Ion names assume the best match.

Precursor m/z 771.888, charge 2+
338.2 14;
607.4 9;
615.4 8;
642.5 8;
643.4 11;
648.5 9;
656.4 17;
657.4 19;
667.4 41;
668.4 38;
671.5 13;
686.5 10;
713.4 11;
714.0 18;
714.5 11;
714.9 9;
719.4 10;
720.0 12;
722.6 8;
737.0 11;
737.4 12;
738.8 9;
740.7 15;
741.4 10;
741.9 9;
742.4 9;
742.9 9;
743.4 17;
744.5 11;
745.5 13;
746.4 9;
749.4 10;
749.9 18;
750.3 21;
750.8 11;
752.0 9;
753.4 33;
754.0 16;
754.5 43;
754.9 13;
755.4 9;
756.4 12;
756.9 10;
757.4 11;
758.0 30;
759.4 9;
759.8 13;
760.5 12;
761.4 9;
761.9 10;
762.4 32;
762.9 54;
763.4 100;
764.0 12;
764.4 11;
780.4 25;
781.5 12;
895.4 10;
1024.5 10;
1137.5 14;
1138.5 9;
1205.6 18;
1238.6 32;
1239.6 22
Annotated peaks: 338.2 -> y2, 780.4 -> y6, 895.4 -> y7, 1024.5 -> y8, 1137.5 -> y9, 648.5 -> b3, 1205.6 -> b8, 745.5 -> b4-H2O, 762.9 -> prec-H2O²⁺, 781.5 -> y6 iso1, 1138.5 -> y9 iso1
Top candidate: [+304.2054]-TLEDQANEYR
Chance of being right: 98%
Mods: an iTRAQ 8-plex tag on the N-terminus | Calculated mass: 1541.7629 Da | Explained intensity: 18% | Bond coverage: 5 of 9 | Measured neutral mass: 1541.761 Da | Stretches of unproven order: Q5-E8, Y9-R10

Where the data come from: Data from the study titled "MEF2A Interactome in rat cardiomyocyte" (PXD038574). Species of origin: Rattus norvegicus. Recorded for this sample: strain: Sprague Dawley; material: primary neonatal cardiomyocytes; treatment: anti-Flag immunoprecipitation; medium: DMEM/F12 with 10% fetal bovine serum; mixed conditions: 3 Flag-MEF2A transfected and 3 non-transfected control IPs. Digest: trypsin. Instrument used: Orbitrap Fusion. Fragmentation used: CID. The fragment scans are low resolution (about ±0.5 m/z).